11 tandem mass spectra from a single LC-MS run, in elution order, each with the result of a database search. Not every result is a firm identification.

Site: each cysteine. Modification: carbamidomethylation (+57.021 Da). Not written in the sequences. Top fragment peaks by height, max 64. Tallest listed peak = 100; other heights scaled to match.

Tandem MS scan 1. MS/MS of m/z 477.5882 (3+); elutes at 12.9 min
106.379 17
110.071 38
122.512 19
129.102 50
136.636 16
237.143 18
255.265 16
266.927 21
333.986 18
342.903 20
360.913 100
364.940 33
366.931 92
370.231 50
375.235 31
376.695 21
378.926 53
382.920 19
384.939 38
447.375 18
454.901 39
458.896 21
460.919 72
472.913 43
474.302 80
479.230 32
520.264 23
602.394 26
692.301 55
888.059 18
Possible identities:
* YRQEDHKVTVR (prob. 0.90)
Mods: none | Precursor mass error: +0.1 ppm | Share of listed intensity explained: 28% | Cleavages seen: 4 of 10 | Species: Bacillus atrophaeus
Fragment ions: 375.235 y3, 474.302 y4, 602.394 y5, 370.231 y6^2+, 692.301 b5, 479.230 b7^2+, 110.071 imm(H)

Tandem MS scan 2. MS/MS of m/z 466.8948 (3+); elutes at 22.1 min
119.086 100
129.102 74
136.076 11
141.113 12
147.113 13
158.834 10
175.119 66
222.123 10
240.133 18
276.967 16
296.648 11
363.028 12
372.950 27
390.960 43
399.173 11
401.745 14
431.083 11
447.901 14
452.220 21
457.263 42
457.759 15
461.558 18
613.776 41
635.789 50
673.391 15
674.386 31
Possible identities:
* KKADSMGDDIYR (prob. 0.90)
Mods: none | Precursor mass error: +1.2 ppm | Share of listed intensity explained: 28% | Cleavages seen: 3 of 11 | Species: Bacillus atrophaeus
Fragment ions: 175.119 y1, 635.789 y11^2+, 129.102 b2^2+, 136.076 imm(Y)

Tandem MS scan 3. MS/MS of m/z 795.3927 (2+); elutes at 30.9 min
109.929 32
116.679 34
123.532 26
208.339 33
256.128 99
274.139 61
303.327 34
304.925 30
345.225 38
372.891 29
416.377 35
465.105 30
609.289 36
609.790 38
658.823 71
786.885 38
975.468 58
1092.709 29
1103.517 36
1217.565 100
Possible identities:
* SSVVNQDEKEEGIR (prob. 0.90)
Mods: none | Precursor mass error: +1.0 ppm | Share of listed intensity explained: 60% | Cleavages seen: 5 of 13 | Species: Bacillus atrophaeus
Fragment ions: 345.225 y3, 975.468 y8, 1103.517 y9, 1217.565 y10, 609.289 y10^2+, 658.823 y11^2+, 274.139 b3, 256.128 b3-H2O, 609.790 y10^2+ isotope

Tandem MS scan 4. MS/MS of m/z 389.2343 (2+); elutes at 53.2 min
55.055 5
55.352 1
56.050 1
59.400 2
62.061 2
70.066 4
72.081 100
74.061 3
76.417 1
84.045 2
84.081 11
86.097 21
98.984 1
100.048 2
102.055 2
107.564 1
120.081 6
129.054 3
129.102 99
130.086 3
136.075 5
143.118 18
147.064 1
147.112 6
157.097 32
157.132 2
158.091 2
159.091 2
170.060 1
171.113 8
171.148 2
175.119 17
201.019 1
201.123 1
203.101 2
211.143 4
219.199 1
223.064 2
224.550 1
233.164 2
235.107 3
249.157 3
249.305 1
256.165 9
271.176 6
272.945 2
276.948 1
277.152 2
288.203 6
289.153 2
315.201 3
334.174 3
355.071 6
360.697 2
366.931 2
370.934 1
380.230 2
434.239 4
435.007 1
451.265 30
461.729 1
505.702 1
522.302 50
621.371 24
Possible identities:
* GVVAYIR (prob. 0.99)
Mods: none | Precursor mass error: -0.5 ppm | Share of listed intensity explained: 81% | Cleavages seen: 5 of 6 | Species: Bacillus atrophaeus
Fragment ions: 175.119 y1, 288.203 y2, 451.265 y3, 522.302 y4, 621.371 y5, 157.097 b2, 256.165 b3, 158.091 y1-NH3, 271.176 y2-NH3, 434.239 y3-NH3, 129.102 a2, 380.230 precursor-H2O^2+, 143.118 int VA-CO, 171.113 int VA, 235.107 int AY, 249.157 int YI-CO, 277.152 int YI, 334.174 int VAY, 72.081 imm(V), 86.097 imm(L/I), 136.075 imm(Y)

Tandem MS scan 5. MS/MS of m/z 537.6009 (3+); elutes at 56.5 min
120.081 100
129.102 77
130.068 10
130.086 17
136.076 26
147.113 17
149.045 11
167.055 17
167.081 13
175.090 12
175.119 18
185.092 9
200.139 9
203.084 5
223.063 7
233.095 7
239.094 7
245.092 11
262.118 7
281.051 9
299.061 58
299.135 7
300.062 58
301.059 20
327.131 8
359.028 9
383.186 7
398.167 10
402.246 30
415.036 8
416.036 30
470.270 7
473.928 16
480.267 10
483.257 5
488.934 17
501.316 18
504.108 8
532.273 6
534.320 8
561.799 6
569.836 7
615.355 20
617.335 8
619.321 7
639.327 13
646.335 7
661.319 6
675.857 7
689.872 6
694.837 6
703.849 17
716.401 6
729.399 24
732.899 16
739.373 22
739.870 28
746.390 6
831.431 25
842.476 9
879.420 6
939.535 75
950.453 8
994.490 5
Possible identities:
* EMLDKGHETFYIK (prob. 0.90)
Mods: none | Precursor mass error: -0.1 ppm | Share of listed intensity explained: 25% | Cleavages seen: 5 of 12 | Species: Bacillus atrophaeus
Fragment ions: 147.113 y1, 994.490 y8, 561.799 y9^2+, 619.321 y10^2+, 675.857 y11^2+, 129.102 y1-H2O, 130.086 y1-NH3, 233.095 a2, 120.081 imm(F), 136.076 imm(Y)

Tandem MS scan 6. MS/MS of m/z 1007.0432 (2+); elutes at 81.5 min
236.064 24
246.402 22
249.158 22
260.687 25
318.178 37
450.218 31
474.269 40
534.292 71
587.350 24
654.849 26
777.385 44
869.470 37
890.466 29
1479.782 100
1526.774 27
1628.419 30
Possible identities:
* YLKEPEIHIIWTASGQK (prob. 0.60)
Fragment ions: 777.385 y7, 890.466 y8, 1479.782 y13, 534.292 b4, 249.158 a2

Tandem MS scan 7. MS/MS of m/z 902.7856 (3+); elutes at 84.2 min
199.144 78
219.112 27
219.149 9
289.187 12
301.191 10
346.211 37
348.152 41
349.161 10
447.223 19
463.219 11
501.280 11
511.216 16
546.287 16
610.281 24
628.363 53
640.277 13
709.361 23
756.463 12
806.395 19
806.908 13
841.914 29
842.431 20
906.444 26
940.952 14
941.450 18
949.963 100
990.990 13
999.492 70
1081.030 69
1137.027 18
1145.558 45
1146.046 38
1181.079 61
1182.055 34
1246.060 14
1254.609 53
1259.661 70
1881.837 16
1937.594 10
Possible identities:
* VVFAEYVSEATNHPNYEKPIEAAK (prob. 0.99)
Mods: none | Precursor mass error: +0.5 ppm | Share of listed intensity explained: 82% | Cleavages seen: 13 of 23 | Species: Bacillus atrophaeus
Fragment ions: 289.187 y3, 628.363 y6, 756.463 y7, 1259.661 y11, 806.395 y14^2+, 841.914 y15^2+, 906.444 y16^2+, 949.963 y17^2+, 999.492 y18^2+, 1081.030 y19^2+, 1145.558 y20^2+, 1181.079 y21^2+, 1254.609 y22^2+, 199.144 b2, 346.211 b3, 546.287 b5, 709.361 b6, 940.952 y17-H2O^2+, 941.450 y17-NH3^2+, 990.990 y18-NH3^2+, 1137.027 y20-NH3^2+, 219.112 int FA, 348.152 int FAE, 349.161 int NHP, 447.223 int VFAE, 463.219 int AEYV, 511.216 int FAEY

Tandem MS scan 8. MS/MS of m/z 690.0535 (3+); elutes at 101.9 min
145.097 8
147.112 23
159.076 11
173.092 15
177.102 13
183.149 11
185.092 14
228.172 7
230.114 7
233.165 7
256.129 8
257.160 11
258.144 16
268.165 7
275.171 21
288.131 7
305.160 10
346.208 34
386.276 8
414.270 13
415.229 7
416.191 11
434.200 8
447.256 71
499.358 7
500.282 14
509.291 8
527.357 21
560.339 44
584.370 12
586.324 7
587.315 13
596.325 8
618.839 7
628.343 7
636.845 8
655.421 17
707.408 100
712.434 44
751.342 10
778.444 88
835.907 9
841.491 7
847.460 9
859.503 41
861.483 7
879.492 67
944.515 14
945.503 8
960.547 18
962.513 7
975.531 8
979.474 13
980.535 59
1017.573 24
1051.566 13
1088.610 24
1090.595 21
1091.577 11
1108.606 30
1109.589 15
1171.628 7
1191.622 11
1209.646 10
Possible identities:
* KVSVIGAGFTGATTAFLTAQK (prob. 0.99)
Mods: none | Precursor mass error: +1.1 ppm | Share of listed intensity explained: 79% | Cleavages seen: 17 of 20 | Species: Bacillus atrophaeus
Fragment ions: 147.112 y1, 275.171 y2, 346.208 y3, 447.256 y4, 560.339 y5, 707.408 y6, 778.444 y7, 879.492 y8, 980.535 y9, 1051.566 y10, 1108.606 y11, 1209.646 y12, 228.172 b2, 414.270 b4, 527.357 b5, 584.370 b6, 712.434 b8, 859.503 b9, 960.547 b10, 1017.573 b11, 509.291 b11^2+, 1088.610 b12, 257.160 y2-H2O, 258.144 y2-NH3, 861.483 y8-H2O, 1090.595 y11-H2O, 1091.577 y11-NH3, 596.325 y12-H2O^2+, 841.491 b9-H2O, 500.282 b11-H2O^2+, 586.324 b13-H2O^2+, 636.845 b14-H2O^2+, 386.276 a4, 499.358 a5, 145.097 int AT-CO, 159.076 int TG, 173.092 int AT, 230.114 int TGA

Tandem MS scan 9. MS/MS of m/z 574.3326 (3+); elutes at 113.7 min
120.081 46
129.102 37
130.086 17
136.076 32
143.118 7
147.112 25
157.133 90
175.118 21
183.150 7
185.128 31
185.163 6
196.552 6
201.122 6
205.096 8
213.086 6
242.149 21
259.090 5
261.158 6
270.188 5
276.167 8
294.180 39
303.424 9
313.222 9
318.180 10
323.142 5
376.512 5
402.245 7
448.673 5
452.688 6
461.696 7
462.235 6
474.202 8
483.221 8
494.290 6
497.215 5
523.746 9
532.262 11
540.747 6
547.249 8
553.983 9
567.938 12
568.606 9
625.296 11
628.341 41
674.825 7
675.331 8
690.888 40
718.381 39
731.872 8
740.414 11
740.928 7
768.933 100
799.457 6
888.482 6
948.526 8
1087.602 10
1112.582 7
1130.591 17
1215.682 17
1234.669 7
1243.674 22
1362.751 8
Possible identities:
* ALGVFERPLLMSIFK (prob. 0.90)
Mods: none | Precursor mass error: +0.8 ppm | Share of listed intensity explained: 52% | Cleavages seen: 6 of 14 | Species: Bacillus atrophaeus
Fragment ions: 147.112 y1, 294.180 y2, 494.290 y4, 690.888 y11^2+, 740.414 y12^2+, 768.933 y13^2+, 185.128 b2, 242.149 b3, 129.102 y1-H2O, 130.086 y1-NH3, 1215.682 y10-H2O, 1362.751 y11-H2O, 157.133 a2, 201.122 int SI, 261.158 int IF, 120.081 imm(F)

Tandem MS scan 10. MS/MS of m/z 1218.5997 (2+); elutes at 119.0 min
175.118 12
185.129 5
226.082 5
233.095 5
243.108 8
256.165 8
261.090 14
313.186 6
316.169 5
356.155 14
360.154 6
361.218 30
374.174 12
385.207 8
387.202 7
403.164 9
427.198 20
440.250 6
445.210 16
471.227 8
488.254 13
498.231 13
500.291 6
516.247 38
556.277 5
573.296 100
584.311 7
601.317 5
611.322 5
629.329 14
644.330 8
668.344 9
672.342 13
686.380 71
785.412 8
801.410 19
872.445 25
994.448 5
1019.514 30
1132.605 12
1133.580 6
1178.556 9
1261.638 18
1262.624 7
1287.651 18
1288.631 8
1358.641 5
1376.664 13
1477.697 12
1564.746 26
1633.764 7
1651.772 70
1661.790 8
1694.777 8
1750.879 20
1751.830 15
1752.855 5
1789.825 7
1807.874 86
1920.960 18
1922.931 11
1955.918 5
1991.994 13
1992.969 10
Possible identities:
* EMLAAIGVSSTDELFADIPDSVR (prob. 0.99)
Mods: none | Precursor mass error: -1.7 ppm | Share of listed intensity explained: 76% | Cleavages seen: 18 of 22 | Species: Bacillus atrophaeus
Fragment ions: 175.118 y1, 361.218 y3, 573.296 y5, 686.380 y6, 801.410 y7, 1019.514 y9, 1132.605 y10, 1261.638 y11, 1376.664 y12, 1477.697 y13, 1651.772 y15, 1807.874 y17, 1920.960 y18, 1991.994 y19, 261.090 b2, 374.174 b3, 445.210 b4, 516.247 b5, 629.329 b6, 785.412 b8, 872.445 b9, 1564.746 b15, 556.277 y5-NH3, 1358.641 y12-H2O, 1633.764 y15-H2O, 427.198 b4-H2O, 498.231 b5-H2O, 611.322 b6-H2O, 668.344 b7-H2O, 233.095 a2, 488.254 a5, 185.129 int LA, 256.165 int LAA, 313.186 int AAIG, 316.169 int MLA, 387.202 int MLAA

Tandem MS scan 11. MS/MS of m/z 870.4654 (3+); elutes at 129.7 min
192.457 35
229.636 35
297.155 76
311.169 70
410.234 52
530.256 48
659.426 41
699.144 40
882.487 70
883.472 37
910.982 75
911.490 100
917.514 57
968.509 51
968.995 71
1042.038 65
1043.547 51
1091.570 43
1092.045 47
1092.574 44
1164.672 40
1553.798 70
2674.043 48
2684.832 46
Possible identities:
* AGLSVVFDGPIFNEFVVKLEDSVK (prob. 0.90)
Mods: none | Precursor mass error: -1.7 ppm | Share of listed intensity explained: 50% | Cleavages seen: 7 of 23 | Species: Bacillus atrophaeus
Fragment ions: 917.514 y8, 1553.798 y13, 882.487 y15^2+, 910.982 y16^2+, 968.509 y17^2+, 1042.038 y18^2+, 1091.570 y19^2+, 311.169 b4-H2O, 410.234 b5-H2O, 911.490 y16^2+ isotope

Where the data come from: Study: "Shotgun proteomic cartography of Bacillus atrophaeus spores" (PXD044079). In terms of species, the sample is from Bacillus atrophaeus ATCC 9372. Recorded for this sample: strain: ATCC 9372; material: spores; extract: SDS-PAGE single band, trypsin digest. Proteins were proteolysed with trypsin. Data were collected on Q Exactive HF.